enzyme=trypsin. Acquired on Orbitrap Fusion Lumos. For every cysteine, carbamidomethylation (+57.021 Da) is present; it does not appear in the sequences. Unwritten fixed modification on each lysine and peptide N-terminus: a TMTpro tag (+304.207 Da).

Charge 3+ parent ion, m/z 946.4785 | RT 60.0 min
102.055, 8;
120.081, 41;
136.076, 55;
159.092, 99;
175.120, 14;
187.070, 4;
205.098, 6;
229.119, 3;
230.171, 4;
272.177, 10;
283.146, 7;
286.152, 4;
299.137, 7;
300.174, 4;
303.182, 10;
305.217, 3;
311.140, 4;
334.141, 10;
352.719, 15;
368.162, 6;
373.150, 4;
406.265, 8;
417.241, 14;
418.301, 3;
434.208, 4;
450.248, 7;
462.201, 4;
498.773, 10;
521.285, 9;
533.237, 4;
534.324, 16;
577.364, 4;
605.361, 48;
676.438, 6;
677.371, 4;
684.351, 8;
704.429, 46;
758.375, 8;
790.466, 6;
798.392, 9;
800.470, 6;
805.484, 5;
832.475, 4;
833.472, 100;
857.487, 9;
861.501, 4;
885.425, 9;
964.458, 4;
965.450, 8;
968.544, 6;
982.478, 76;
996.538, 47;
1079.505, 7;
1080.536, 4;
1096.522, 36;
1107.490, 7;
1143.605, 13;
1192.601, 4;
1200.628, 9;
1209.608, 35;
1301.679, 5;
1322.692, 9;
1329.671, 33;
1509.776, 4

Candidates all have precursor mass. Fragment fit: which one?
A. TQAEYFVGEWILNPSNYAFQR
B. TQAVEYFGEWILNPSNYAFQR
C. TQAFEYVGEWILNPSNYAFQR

B, which is TQAVEYFGEWILNPSNYAFQR.

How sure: near certain, 99%
Fragment matches: 175.120 -> y1 +R | 303.182 -> y2 +Q | 450.248 -> y3 +F | 521.285 -> y4 +A | 684.351 -> y5 +Y | 798.392 -> y6 +N | 885.425 -> y7 +S | 982.478 -> y8 +P | 1096.522 -> y9 +N | 1209.608 -> y10 +L | 1322.692 -> y11 +I | 406.265 -> b1 +T | 534.324 -> b2 +Q | 605.361 -> b3 +A | 704.429 -> b4 +V | 833.472 -> b5 +E | 996.538 -> b6 +Y | 1143.605 -> b7 +F | 1200.628 -> b8 +G | 1329.671 -> b9 +E | 286.152 -> y2-NH3 | 434.208 -> y7-H2O++ | 965.450 -> y8-NH3 | 1079.505 -> y9-NH3 | 577.364 -> a3 | 676.438 -> a4 | 968.544 -> a6 | 1301.679 -> a9 | 205.098 -> internal-FG | 229.119 -> internal-VE | 272.177 -> internal-WI-CO | 283.146 -> internal-YF-CO | 299.137 -> internal-NPS | 300.174 -> internal-WI | 311.140 -> internal-YF | 334.141 -> internal-FGE | 368.162 -> internal-YFG | 373.150 -> internal-GEW | 462.201 -> internal-PSNY | 533.237 -> internal-PSNYA | 102.055 -> E immonium | 120.081 -> F immonium | 136.076 -> Y immonium | 159.092 -> W immonium | 305.217 -> cleaved tag